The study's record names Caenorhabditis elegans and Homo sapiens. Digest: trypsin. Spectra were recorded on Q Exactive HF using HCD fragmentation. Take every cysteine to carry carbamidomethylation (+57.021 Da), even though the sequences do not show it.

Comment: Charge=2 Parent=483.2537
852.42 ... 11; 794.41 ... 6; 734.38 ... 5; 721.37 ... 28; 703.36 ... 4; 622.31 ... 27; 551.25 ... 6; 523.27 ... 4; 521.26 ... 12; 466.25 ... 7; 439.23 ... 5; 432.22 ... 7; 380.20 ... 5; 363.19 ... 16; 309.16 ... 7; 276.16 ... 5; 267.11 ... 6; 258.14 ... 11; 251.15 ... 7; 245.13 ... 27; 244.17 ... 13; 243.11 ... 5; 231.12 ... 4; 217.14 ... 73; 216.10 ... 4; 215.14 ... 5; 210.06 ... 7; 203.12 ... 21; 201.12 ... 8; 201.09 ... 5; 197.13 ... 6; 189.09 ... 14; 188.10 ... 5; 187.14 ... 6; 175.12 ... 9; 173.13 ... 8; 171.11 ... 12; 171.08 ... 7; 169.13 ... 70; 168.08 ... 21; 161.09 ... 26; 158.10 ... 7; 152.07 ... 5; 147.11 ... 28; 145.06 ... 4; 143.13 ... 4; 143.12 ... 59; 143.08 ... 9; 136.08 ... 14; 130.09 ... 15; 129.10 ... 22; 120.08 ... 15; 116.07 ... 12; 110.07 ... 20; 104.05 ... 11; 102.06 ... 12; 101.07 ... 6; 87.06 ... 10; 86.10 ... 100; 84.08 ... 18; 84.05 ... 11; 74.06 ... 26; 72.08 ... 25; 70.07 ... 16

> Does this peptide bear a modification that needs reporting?
No, none.

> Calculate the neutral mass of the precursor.
964.493 Da [(m/z − 1.00728) × 2].

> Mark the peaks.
{"72.08": "V immonium", "74.06": "T immonium", "84.05": "E-H2O immonium", "84.08": "K-NH3 immonium", "86.10": "L/I immonium", "102.06": "E immonium", "104.05": "M immonium", "129.10": "y(1)-H2O", "130.09": "y(1)-NH3", "147.11": "y(1)", "217.14": "a(2)", "245.13": "b(2)", "258.14": "y(2)-H2O", "276.16": "y(2)", "363.19": "y(3)", "521.26": "y(5)", "622.31": "y(6)", "703.36": "y(7)-H2O", "721.37": "y(7)", "852.42": "y(8)"}

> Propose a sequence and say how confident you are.
IMVTGTSEK, probability 0.99